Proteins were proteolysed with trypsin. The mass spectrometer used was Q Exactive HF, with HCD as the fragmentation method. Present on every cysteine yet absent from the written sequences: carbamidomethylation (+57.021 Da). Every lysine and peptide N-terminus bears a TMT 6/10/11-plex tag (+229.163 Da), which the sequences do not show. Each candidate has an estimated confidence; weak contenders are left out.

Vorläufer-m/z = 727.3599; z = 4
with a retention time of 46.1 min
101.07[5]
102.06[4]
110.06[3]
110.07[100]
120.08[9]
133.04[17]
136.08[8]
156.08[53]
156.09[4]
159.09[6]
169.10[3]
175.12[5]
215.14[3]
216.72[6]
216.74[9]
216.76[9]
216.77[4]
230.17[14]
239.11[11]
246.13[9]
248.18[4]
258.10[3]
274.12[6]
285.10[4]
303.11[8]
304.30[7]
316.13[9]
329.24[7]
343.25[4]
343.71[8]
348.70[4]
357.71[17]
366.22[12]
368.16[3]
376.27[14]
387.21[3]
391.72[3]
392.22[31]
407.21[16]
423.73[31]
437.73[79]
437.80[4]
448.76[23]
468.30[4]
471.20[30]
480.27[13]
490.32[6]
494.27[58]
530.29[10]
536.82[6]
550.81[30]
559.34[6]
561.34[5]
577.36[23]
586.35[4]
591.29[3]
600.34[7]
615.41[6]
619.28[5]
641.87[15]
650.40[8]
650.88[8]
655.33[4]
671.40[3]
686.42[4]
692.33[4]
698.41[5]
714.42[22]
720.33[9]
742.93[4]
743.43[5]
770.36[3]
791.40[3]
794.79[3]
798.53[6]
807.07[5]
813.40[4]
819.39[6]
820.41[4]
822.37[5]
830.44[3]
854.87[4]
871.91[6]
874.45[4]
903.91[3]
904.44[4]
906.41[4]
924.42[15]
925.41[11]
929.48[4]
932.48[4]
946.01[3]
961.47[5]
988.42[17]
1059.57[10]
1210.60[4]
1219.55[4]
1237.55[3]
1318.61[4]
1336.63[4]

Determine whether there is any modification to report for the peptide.
Reportable modification: yes; oxidation on M22.

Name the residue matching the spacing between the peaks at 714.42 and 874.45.
The gap amounts to 160.03; the matching residue is cysteine (C) with carbamidomethylation at residue mass 160.03.

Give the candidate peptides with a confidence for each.
FLSHCLLVTLACHHPGDFTPAM(ox)H (secure)

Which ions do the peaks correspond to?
[(110.07, "imm. H"), (120.08, "imm. F"), (133.04, "imm. C(cam)"), (156.08, "y1"), (169.10, "PA internal"), (215.14, "TL internal"), (230.17, "intact tag"), (239.11, "y2-CH4SO"), (246.13, "CL-CO internal"), (274.12, "CL internal"), (285.10, "y2-H2O"), (303.11, "y2"), (316.13, "PAM(ox) internal"), (348.70, "b4-H2O^2"), (357.71, "b4^2"), (387.21, "CLL internal"), (407.21, "y4-CH4SO"), (437.73, "b5^2"), (471.20, "y4"), (490.32, "b2"), (494.27, "b6^2"), (550.81, "b7^2"), (559.34, "b3-H2O"), (577.36, "b3"), (600.34, "b8^2"), (641.87, "b9-H2O^2"), (686.42, "a4"), (698.41, "b10-H2O^2"), (714.42, "b4"), (742.93, "b11^2"), (871.91, "y16-CH4SO^2"), (874.45, "b5"), (903.91, "y16^2"), (924.42, "y9-CH4SO"), (988.42, "y9")]